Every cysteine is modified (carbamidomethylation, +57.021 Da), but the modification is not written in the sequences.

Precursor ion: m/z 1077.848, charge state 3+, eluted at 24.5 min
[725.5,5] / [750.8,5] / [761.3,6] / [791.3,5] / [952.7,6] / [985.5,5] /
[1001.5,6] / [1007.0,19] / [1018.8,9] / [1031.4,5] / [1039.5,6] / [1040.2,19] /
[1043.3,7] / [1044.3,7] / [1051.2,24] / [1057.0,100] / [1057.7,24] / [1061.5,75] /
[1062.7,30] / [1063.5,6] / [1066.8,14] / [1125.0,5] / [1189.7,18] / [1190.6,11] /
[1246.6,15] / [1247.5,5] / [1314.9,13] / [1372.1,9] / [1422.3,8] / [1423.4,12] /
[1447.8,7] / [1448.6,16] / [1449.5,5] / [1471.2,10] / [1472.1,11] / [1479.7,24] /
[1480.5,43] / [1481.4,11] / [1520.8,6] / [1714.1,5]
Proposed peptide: DVM(ox)QNHLLQMLCLVAMEKPASTNSDDVR
Match confidence: toss-up
Next best: DVMQNHLLQM(ox)LCLVAMEKPASTNSDDVR (long shot)
Protein: Glucose-6-phosphate 1-dehydrogenase (G6PD, P11413)
Location: 258-285
Species: Homo sapiens
Fragment annotation (top candidate): 725.5 = y13++ | 761.3 = y14++ | 1039.5 = y27+++ | 1043.3 = y10-H2O+ | 1061.5 = y10+ | 1062.7 = y10+ isotope | 1189.7 = y11+ or y21++ | 1314.9 = y23++ | 1372.1 = y24++ | 1422.3 = b25++ | 1471.2 = b26-NH3++ or b26-H2O++ | 1479.7 = b26++

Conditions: Sample from Homo sapiens. Sample details: strain: HEK293T; material: Flag-immunopurified G6PD from cells; genotype: G6PD site-specific acetyl-lysine K89; extract: in-gel trypsin digest of G6PD band. Protein cleavage by trypsin. Spectra were recorded on LTQ Orbitrap using CID fragmentation. Expect fragment mass errors of up to 0.5 m/z.